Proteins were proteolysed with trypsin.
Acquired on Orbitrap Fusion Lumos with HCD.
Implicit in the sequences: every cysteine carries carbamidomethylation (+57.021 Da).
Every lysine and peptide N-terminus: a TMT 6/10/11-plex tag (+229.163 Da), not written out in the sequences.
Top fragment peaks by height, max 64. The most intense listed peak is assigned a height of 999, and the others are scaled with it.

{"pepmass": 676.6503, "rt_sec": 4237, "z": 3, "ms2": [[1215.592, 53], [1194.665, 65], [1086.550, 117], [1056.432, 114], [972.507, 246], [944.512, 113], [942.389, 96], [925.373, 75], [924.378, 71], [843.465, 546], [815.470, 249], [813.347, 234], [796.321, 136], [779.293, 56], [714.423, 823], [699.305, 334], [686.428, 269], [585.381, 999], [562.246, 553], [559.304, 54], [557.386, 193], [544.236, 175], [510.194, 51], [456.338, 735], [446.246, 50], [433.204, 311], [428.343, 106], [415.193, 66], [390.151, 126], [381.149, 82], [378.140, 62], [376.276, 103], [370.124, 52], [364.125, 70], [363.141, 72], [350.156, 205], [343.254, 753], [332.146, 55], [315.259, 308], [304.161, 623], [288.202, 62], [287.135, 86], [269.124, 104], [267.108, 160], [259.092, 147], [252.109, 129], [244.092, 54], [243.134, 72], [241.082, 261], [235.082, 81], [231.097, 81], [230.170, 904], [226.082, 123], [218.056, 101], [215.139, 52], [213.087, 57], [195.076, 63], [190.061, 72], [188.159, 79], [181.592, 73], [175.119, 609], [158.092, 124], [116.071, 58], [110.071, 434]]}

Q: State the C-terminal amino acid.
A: Arginine (R)

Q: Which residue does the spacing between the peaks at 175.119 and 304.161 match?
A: They sit 129.042 apart, and that matches glutamate (E) (residue mass 129.043).

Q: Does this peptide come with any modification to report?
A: No, none.

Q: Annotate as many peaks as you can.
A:
  175.119 y1+
  304.161 y2+
  433.204 y3+
  562.246 y4+
  699.305 y5+
  350.156 y5++
  813.347 y6+
  942.389 y7+
  1056.432 y8+
  343.254 b1+
  456.338 b2+
  585.381 b3+
  714.423 b4+
  843.465 b5+
  972.507 b6+
  1086.550 b7+
  1215.592 b8+
  158.092 y1-NH3+
  287.135 y2-NH3+
  415.193 y3-H2O+
  544.236 y4-H2O+
  796.321 y6-NH3+
  924.378 y7-H2O+
  315.259 a1+
  428.343 a2+
  557.386 a3+
  686.428 a4+
  815.470 a5+
  944.512 a6+
  215.139 internal LE-CO
  226.082 internal EN-H2O
  231.097 internal EE-CO
  241.082 internal EE-H2O
  243.134 internal LE
  244.092 internal EN
  252.109 internal NH
  259.092 internal EE
  267.108 internal HE
  363.141 internal ENH-H2O
  381.149 internal ENH
  510.194 internal ENHE
  110.071 imm H
  230.170 whole tag
  925.373 y7-H2O+ iso1

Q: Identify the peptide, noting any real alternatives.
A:
  LLEEEENENHEEER: 0.99

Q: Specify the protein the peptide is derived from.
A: FAM111 trypsin like peptidase B (FAM111B, A0A8D1R563), residues 701 to 714 (other genes whose proteins hold it: 1).

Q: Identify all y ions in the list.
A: y1, y2, y3, y4, y5, y6, y7 and y8.

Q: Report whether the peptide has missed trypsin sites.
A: Zero.